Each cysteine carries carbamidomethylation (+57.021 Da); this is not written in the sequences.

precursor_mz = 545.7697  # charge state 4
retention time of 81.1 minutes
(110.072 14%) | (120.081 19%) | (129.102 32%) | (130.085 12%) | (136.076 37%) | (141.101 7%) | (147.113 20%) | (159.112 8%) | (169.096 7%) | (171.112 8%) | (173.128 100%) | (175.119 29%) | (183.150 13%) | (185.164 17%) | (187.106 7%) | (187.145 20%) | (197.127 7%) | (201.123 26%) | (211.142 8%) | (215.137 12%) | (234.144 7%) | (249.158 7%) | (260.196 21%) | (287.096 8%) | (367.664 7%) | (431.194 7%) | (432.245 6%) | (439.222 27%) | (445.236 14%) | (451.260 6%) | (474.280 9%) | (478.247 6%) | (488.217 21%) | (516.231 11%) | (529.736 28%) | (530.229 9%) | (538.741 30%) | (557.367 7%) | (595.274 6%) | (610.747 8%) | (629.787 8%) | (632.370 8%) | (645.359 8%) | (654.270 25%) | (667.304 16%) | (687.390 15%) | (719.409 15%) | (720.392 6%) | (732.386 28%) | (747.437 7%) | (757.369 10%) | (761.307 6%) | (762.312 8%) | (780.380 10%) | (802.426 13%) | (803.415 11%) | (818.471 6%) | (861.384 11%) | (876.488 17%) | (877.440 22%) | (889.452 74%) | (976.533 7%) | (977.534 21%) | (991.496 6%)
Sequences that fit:
#1 SDDHHGLVNTLSTASVNGDLK (almost certain)
PTMs: none | Molecular formula: C90H146N28O35 | Calculated monoisotopic mass: 2179.0505 Da | Precursor error: -0.4 ppm | Bonds covered: 11 of 20 | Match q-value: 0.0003 | Precursor neutral mass: 2179.050 Da
Peaks accounted for:
(110.072 14%) "immonium H" | (120.081 19%) "?" | (129.102 32%) "y1-H2O" | (130.085 12%) "y1-NH3" | (136.076 37%) "?" | (141.101 7%) "?" | (147.113 20%) "y1" | (159.112 8%) "?" | (169.096 7%) "?" | (171.112 8%) "?" | (173.128 100%) "?" | (175.119 29%) "?" | (183.150 13%) "?" | (185.164 17%) "?" | (187.106 7%) "?" | (187.145 20%) "?" | (197.127 7%) "?" | (201.123 26%) "?" | (211.142 8%) "?" | (215.137 12%) "?" | (234.144 7%) "?" | (249.158 7%) "?" | (260.196 21%) "y2" | (287.096 8%) "NGD internal" | (367.664 7%) "?" | (431.194 7%) "b8++" | (432.245 6%) "y4" | (439.222 27%) "?" | (445.236 14%) "?" | (451.260 6%) "?" | (474.280 9%) "?" | (478.247 6%) "?" | (488.217 21%) "b9++" | (516.231 11%) "?" | (529.736 28%) "b10-H2O++" | (530.229 9%) "b10-NH3++" | (538.741 30%) "b10++" | (557.367 7%) "?" | (595.274 6%) "b11++" | (610.747 8%) "?" | (629.787 8%) "b12-H2O++" | (632.370 8%) "?" | (645.359 8%) "y6" | (654.270 25%) "?" | (667.304 16%) "?" | (687.390 15%) "?" | (719.409 15%) "?" | (720.392 6%) "?" | (732.386 28%) "y7" | (747.437 7%) "?" | (757.369 10%) "?" | (761.307 6%) "?" | (762.312 8%) "b7" | (780.380 10%) "?" | (802.426 13%) "?" | (803.415 11%) "y8" | (818.471 6%) "?" | (861.384 11%) "b8" | (876.488 17%) "?" | (877.440 22%) "?" | (889.452 74%) "?" | (976.533 7%) "?" | (977.534 21%) "?" | (991.496 6%) "y10"

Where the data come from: The biological material was derived from Mus musculus. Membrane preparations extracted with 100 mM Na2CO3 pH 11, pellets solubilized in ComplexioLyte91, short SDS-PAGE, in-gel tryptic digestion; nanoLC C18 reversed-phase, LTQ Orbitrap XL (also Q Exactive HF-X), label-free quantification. Sample details: genotype: wild type; material: kidney; extract: integral membrane fraction (carbonate-extracted); time: adult. The proteins were cleaved with trypsin.